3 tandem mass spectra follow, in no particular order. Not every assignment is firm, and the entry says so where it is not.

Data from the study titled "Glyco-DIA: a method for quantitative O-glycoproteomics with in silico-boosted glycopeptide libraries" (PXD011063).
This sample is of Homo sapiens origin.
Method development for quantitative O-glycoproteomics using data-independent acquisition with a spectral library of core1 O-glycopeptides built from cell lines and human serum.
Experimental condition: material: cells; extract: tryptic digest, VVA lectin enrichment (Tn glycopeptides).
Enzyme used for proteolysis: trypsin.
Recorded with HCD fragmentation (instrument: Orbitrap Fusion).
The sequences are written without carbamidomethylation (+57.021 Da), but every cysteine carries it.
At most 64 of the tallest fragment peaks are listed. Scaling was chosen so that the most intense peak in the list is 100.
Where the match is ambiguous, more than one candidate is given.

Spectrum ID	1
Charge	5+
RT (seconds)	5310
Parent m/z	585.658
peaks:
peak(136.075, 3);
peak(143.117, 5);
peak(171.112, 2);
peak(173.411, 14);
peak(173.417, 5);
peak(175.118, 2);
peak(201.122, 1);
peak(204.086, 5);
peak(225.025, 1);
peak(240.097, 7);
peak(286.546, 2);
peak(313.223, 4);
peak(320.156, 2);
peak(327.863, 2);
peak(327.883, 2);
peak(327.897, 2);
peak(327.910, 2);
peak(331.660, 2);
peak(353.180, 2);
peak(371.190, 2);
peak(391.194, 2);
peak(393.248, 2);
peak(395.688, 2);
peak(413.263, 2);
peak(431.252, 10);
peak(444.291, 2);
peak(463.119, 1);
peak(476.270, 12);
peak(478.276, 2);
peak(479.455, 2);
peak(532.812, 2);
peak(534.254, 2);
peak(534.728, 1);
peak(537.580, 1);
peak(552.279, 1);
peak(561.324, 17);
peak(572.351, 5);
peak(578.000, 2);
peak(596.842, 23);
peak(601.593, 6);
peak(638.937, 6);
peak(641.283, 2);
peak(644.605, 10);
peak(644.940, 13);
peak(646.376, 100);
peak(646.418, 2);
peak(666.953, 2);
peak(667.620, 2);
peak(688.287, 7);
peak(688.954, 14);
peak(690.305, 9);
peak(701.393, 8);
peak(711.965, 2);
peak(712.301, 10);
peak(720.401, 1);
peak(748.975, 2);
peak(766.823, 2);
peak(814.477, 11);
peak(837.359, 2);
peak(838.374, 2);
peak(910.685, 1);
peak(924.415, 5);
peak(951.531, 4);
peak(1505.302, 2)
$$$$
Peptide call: EQLYQQAMEEAAWHHM[Oxidation]PHPSDSER at M+1
ID confidence: 75%
Other contenders: EQLYQQAMEEAAW[Oxidation]HHMPHPSDSER at M+1 - 5%; EQLYQQAM[Oxidation]EEAAWHHMPHPSDSER at M+1 - 5%
Positional isomers that this scan does not fully resolve.
From protein: CCR4-NOT transcription complex subunit 3 (CNOT3, O75175) | Protein's organism: Homo sapiens | Measured neutral mass: 2923.254 Da (M+1 peak)
Peak annotations, taking the likeliest candidate: y1 (175.118); y3 (391.194); y6 (690.305); y8 (924.415); y14++ (837.359); y15+++ (601.593); y16+++ (644.605); y17+++ (688.287); y18+++ (711.965); b3 (371.190); b4 (534.254); b2-H2O (240.097); b3-H2O (353.180); immonium Y (136.075); y16+++ M+1 (644.940); y18+++ M+1 (712.301)

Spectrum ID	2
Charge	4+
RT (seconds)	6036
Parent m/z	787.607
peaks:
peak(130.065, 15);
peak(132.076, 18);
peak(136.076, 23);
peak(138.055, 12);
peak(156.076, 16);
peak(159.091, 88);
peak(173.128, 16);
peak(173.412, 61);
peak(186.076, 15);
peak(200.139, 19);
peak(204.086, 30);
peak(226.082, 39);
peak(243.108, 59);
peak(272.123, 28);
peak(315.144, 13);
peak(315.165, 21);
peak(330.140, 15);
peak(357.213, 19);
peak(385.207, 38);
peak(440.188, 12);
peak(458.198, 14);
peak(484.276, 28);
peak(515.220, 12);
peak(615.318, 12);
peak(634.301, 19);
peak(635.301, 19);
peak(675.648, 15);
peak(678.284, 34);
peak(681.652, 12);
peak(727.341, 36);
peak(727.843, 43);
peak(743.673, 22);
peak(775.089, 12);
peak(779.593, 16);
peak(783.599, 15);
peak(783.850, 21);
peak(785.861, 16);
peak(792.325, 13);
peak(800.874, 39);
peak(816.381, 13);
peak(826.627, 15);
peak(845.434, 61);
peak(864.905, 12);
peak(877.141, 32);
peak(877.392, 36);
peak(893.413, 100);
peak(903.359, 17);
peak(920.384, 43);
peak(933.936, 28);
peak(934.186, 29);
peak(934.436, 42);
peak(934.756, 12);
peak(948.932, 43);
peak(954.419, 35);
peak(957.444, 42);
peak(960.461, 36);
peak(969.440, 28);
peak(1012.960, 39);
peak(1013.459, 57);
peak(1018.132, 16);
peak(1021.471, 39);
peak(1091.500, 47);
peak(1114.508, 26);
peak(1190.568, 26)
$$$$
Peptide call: NQSQGYNQWQQGQFWGQKPWSQHYH
ID confidence: 99%
Bonds covered: 16 of 24 | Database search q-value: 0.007 | From protein: Heterogeneous nuclear ribonucleoprotein U (HNRNPU, Q00839) | Protein's organism: Homo sapiens | Measured neutral mass: 3146.399 Da
Peak annotations: y1 (156.076); y7 (954.419); y10++ (634.301); y11++ (727.341); y12++ (800.874); y13++ (864.905); y14++ (893.413); y15++ (957.444); y16++ (1021.471); y17++ (1114.508); b2 (243.108); b3 (330.140); b4 (458.198); b5 (515.220); b6 (678.284); b7 (792.325); b8 (920.384); y15-NH3++ (948.932); y16-NH3++ (1012.960); b2-NH3 (226.082); b4-H2O (440.188); b8-NH3 (903.359); internal QW (315.144); immonium Y (136.076); immonium W (159.091); y11++ M+1 (727.843); y16-NH3++ M+1 (1013.459)

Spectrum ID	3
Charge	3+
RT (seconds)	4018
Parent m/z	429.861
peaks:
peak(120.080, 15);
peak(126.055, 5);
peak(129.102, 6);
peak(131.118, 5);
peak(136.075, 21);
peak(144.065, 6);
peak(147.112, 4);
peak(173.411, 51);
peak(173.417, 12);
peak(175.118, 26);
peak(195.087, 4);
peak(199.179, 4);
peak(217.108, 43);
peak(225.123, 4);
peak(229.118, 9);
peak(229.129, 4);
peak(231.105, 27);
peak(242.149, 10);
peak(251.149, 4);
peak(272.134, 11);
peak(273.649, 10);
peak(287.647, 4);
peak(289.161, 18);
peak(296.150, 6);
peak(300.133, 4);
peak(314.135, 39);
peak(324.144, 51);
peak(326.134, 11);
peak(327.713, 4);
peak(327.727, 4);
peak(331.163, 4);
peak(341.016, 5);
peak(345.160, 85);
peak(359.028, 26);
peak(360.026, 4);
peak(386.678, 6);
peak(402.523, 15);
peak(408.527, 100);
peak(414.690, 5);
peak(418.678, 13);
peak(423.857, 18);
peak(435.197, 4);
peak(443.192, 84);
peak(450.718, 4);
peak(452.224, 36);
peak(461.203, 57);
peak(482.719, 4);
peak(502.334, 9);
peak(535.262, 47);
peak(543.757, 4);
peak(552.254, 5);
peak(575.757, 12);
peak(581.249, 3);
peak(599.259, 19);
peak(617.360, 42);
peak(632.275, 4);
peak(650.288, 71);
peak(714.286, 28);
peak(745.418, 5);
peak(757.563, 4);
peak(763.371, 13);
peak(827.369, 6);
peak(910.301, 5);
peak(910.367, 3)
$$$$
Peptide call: HWHLDM[Oxidation]YNR
ID confidence: 99%
Bonds covered: 8 of 8 | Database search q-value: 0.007 | From protein: NADH dehydrogenase [ubiquinone] 1 beta subcomplex subunit 8, mitochondrial (NDUFB8, O95169) | Protein's organism: Homo sapiens | Measured neutral mass: 1286.561 Da
Peak annotations: y1 (175.118); y2 (289.161); y3 (452.224); y4 (599.259); y4++ (300.133); y5 (714.286); y6 (827.369); y7++ (482.719); y8++ (575.757); b2 (324.144); b3 (461.203); b3++ (231.105); b4++ (287.647); b5++ (345.160); b6++ (418.678); y2-NH3 (272.134); y3-NH3 (435.197); y4-CH4SO (535.262); y4-H2O (581.249); y5-CH4SO (650.288); y6-CH4SO (763.371); y7-CH4SO++ (450.718); y8-CH4SO++ (543.757); b3-H2O (443.192); a2 (296.150); prec-CH4SO+++ (408.527); prec-H2O+++ (423.857); internal LD (229.118); internal HL (251.149); internal WHLD (552.254); immonium Y (136.075)